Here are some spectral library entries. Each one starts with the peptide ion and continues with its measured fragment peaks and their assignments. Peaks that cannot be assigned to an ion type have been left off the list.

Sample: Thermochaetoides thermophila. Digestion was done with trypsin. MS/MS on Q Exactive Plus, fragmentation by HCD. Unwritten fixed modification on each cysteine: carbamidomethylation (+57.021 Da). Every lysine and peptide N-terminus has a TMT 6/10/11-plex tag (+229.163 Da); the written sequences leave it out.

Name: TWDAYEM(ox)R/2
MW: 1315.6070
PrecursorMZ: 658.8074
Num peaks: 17
136.075 4 immonium Y
158.092 3 y_1-NH3
175.119 10 y_1
230.170 12 cleaved tag
258.155 11 y_2-CH4SO
322.153 3 y_2
331.217 5 b_1
621.298 12 y_5-CH4SO
626.811 100 parent-CH4SO^2
632.323 16 b_3
685.296 2 y_5
703.359 8 b_4
838.429 4 a_5
866.423 7 b_5
922.403 3 y_7-CH4SO
967.472 3 a_6
995.466 11 b_6
Estimated confidence: 0.99

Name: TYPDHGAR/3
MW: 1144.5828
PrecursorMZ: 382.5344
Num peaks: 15
110.071 100 immonium H
136.075 16 immonium Y
158.092 16 y_1-NH3
175.118 40 y_1
220.621 10 y_4^2
230.169 31 cleaved tag
303.177 29 y_3
303.221 6 a_1
331.217 25 b_1
440.235 21 y_4
466.286 8 a_2
494.280 32 b_2
555.261 7 y_5
652.315 6 y_6
706.359 18 b_4
Estimated confidence: 0.99

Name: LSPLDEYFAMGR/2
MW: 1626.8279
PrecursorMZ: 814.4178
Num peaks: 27
120.081 27 immonium F
136.075 31 immonium Y
158.092 8 y_1-NH3
175.119 24 y_1
215.113 11 y_2-NH3
230.170 93 cleaved tag
232.140 7 y_2
315.258 45 a_1
343.253 72 b_1
346.153 12 y_3-NH3
402.290 17 a_2
430.285 70 b_2
434.216 8 y_4
581.285 8 y_5
640.423 11 b_4
744.349 36 y_6
755.449 74 b_5
805.414 22 parent-H2O^2
873.391 100 y_7
884.491 61 b_6
988.417 19 y_8
1047.556 41 b_7
1101.502 8 y_9
1194.624 15 b_8
1198.553 83 y_10
1265.660 17 b_9
1285.586 87 y_11
Estimated confidence: 0.99